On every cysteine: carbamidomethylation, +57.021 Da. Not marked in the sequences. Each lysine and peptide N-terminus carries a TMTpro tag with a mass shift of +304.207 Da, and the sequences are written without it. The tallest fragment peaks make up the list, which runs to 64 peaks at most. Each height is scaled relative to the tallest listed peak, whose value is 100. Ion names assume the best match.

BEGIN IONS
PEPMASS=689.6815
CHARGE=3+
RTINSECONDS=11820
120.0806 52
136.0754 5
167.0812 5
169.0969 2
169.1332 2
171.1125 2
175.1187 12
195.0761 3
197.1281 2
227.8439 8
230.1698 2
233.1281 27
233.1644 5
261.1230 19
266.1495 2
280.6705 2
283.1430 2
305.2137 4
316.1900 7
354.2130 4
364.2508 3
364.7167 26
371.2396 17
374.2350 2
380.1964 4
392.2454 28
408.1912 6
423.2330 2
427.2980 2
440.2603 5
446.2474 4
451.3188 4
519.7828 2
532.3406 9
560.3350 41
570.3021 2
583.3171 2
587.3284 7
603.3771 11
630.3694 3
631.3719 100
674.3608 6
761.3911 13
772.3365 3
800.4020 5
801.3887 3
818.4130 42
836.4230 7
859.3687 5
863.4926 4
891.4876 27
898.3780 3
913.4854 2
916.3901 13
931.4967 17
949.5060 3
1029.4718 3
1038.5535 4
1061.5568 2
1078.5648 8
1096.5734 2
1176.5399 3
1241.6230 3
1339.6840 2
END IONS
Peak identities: [(631.3719, "b4"), (120.0806, "imm. F"), (818.4130, "y8-98"), (560.3350, "b3"), (392.2454, "b1"), (891.4876, "b6"), (233.1281, "internal PY-28"), (261.1230, "internal PY"), (371.2396, "y3"), (931.4967, "y9-98"), (916.3901, "y8"), (761.3911, "y7-98"), (175.1187, "y1"), (603.3771, "a4"), (532.3406, "a3"), (1078.5648, "y10-98"), (587.3284, "y5-98"), (408.1912, "internal PYF"), (674.3608, "y6-98"), (136.0754, "imm. Y"), (440.2603, "y4-98"), (859.3687, "y7"), (354.2130, "y3-17"), (1038.5535, "b7"), (863.4926, "a6"), (305.2137, "whole tag"), (1176.5399, "y10"), (364.2508, "a1"), (1029.4718, "y9"), (898.3780, "y8-18"), (1241.6230, "y11-98"), (772.3365, "y6"), (169.0969, "internal PA"), (171.1125, "internal LG"), (169.1332, "internal PV-28"), (197.1281, "internal PV")]
Hits:
#1 SPAAPYFLGSSFS(ph)PVR [99%]
Modified residues: phosphorylation on S13 | Molecular formula: C87[13C]7H141N20[15N]2O28P | Monoisotopic mass: 2066.0199 Da | Precursor error: +1.3 ppm | Matched intensity: 82% | Protein match: Wee1-like protein kinase (WEE1, P30291) | Measured neutral mass: 2066.023 Da | Order taken from the database: P2-A3, P5-Y6, S11-S13, P14-V15

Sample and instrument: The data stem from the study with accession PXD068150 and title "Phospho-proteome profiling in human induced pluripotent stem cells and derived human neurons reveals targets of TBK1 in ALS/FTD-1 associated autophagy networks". The sample was prepared from Homo sapiens. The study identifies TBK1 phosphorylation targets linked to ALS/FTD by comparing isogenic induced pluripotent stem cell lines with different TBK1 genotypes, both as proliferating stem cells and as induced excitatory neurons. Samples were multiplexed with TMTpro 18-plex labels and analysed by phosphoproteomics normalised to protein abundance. Sample details: method: TMTpro 18-plex, Orbitrap HCD MS2. The protease used was trypsin. MS/MS fragmentation: HCD.